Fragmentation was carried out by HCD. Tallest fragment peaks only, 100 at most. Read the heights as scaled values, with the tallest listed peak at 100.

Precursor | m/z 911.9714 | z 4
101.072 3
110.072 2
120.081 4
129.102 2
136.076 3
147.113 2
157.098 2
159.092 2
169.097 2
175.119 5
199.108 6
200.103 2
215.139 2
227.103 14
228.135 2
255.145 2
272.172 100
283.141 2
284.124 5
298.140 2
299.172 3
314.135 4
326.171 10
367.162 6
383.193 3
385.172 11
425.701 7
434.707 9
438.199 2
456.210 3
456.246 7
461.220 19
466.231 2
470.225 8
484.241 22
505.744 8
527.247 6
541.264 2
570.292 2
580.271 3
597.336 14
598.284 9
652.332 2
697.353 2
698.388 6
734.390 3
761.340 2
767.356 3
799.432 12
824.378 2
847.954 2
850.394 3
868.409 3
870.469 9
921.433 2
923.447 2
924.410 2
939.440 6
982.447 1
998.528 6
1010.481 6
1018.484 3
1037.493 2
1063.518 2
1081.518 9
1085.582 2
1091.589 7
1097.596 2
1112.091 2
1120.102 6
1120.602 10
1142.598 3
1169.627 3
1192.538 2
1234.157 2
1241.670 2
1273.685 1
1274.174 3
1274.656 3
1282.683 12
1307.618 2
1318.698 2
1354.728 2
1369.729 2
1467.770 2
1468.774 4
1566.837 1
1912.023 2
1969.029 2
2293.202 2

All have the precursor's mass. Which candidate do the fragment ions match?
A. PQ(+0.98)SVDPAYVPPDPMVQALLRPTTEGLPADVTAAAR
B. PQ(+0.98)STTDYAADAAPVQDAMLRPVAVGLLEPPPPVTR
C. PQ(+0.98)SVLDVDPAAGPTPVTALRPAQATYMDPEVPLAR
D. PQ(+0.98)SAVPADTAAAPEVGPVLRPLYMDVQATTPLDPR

D

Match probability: 0.99
What each peak is: y2 = 272.172, b5 = 484.241, y5 = 597.336, b2 = 227.103, y23++ = 1282.683, y7 = 799.432, b4 = 385.172, y20++ 13C = 1120.602, internal PEV = 326.171, y8 = 870.469, b12 = 1081.518, a5 = 456.246, y19++ = 1091.589, internal PADTAA = 527.247, b4-H2O = 367.162, y9 = 998.528, y20++ = 1120.102, b11 = 1010.481, b10 = 939.440, y6 = 698.388, a2 = 199.108, y1 = 175.119, internal PAD = 284.124, b3 = 314.135, b8 = 767.356, Y immonium = 136.076, internal VPAD = 383.193, y5++ = 299.172, b9 = 868.409, b9-H2O = 850.394, Q immonium = 101.072, y21++ = 1169.627, y23-NH3++ = 1274.174, internal PADTA = 456.210, b23-H2O++ = 1142.598, internal VQ = 228.135, internal PA = 169.097, b5-H2O = 466.231, b10-H2O = 921.433, b7 = 652.332, y10 = 1097.596, internal VG-CO = 129.102, b14 = 1307.618, internal QA = 200.103, y17-NH3 = 1969.029, y2-NH3 = 255.145, internal APE = 298.140, internal VG = 157.098, y22++ = 1234.157, y23-H2O++ = 1273.685